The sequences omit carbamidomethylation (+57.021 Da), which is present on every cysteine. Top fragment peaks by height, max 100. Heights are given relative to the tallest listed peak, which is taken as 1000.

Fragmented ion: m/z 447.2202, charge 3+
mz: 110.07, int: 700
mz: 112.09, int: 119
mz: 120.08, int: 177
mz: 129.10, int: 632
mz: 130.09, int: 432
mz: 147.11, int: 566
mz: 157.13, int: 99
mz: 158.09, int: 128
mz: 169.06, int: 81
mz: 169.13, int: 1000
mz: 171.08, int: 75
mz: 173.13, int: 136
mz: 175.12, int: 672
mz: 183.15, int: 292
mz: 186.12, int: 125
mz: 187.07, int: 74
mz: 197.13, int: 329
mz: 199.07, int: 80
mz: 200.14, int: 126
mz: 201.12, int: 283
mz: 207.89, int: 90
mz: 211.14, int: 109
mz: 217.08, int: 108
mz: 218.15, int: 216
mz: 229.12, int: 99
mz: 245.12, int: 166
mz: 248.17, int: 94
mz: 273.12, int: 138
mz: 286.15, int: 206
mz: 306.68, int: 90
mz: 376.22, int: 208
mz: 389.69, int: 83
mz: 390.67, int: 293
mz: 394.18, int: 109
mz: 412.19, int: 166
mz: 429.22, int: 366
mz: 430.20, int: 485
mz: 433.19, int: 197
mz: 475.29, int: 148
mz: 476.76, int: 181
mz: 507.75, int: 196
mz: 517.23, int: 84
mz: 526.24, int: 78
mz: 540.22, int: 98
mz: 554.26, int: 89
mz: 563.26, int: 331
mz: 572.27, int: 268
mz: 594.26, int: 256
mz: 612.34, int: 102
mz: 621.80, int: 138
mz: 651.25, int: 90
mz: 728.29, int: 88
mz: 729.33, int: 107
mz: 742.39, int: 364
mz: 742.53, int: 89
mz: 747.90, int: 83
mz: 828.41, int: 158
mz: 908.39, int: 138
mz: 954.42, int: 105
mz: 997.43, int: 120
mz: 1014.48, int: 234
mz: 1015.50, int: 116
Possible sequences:
#1 PVEGESEHVSAAK, 0.99
Formula: C56H90N16O22
Precursor mass error: -2.1 ppm
Intensity explained: 53%
Bonds covered: 10 of 12
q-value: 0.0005
From protein: General vesicular transport factor p115 (Uso1, Q9Z1Z0)
Organism: Mus musculus
Specificity: one end was not made by the enzyme
Order not shown by the fragments: G4-E5, S6-E7
Annotated peaks: 169.13 -> a(2); 110.07 -> imm. H; 129.10 -> y(1)-H2O; 147.11 -> y(1); 130.09 -> y(1)-NH3; 563.26 -> y(11)-H2O²⁺; 197.13 -> b(2); 201.12 -> y(2)-NH3; 572.27 -> y(11)²⁺; 1014.48 -> y(10); 218.15 -> y(2); 376.22 -> y(4); 433.19 -> b(8)²⁺; 507.75 -> y(10)²⁺; 828.41 -> y(8); 475.29 -> y(5); 621.80 -> y(12)²⁺; 200.14 -> y(2)-H2O; 217.08 -> internal ES; 612.34 -> y(6); 229.12 -> internal VE; 306.68 -> y(6)²⁺; 517.23 -> b(10)-H2O²⁺; 169.06 -> internal EG-H2O; 199.07 -> internal ES-H2O; 526.24 -> b(10)²⁺; 187.07 -> internal EG

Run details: Organisms in this study: Homo sapiens and Mus musculus. Sample conditions: strain: C57BL/6; material: cerebellum; genotype: Sacs knockout; extract: whole tissue lysate (8 M urea); method: Orbitrap Exploris 480. Protein digestion was performed with trypsin. Fragmented using HCD.